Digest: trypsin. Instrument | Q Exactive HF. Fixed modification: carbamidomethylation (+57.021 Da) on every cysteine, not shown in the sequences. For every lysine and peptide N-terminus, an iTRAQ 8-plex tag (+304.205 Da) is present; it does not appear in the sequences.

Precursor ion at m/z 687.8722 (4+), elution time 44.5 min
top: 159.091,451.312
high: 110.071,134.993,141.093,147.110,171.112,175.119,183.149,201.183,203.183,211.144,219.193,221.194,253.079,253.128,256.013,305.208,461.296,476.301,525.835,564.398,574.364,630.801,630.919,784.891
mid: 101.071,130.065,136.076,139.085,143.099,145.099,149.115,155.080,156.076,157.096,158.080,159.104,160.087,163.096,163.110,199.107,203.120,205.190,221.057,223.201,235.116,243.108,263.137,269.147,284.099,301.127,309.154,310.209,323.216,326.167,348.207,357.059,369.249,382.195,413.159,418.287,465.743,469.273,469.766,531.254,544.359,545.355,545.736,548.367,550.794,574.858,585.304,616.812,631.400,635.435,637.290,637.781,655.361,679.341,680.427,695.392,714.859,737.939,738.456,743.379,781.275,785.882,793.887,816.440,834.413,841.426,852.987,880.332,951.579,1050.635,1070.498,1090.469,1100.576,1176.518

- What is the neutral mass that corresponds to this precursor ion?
  Neutral mass = 4 × (m/z − 1.00728) = 2747.460 Da.

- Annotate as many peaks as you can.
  {"y1 +K": 451.312, "y2 +I": 564.398, "y3 +A": 635.435, "b2 +GV": 461.296, "b4++ +PH": 348.207, "b6++ +LE": 469.273, "b7 +Y": 1100.576, "b7++": 550.794, "b9++ +CP": 679.341, "b10++ +A": 714.859, "b11++ +G": 743.379, "b12++ +T": 793.887, "y12-NH3++": 816.440, "b12-H2O++": 784.891, "b13-H2O++": 834.413, "immonium Q": 101.071, "immonium H": 110.071, "immonium Y": 136.076, "immonium W": 159.091, "intact tag": 305.208}

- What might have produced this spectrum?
  GVPHLEYCPAGTVWNQAIK
ID confidence: 99%

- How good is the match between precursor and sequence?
  Calculation gives m/z 687.8742, hence an error of -3.0 ppm.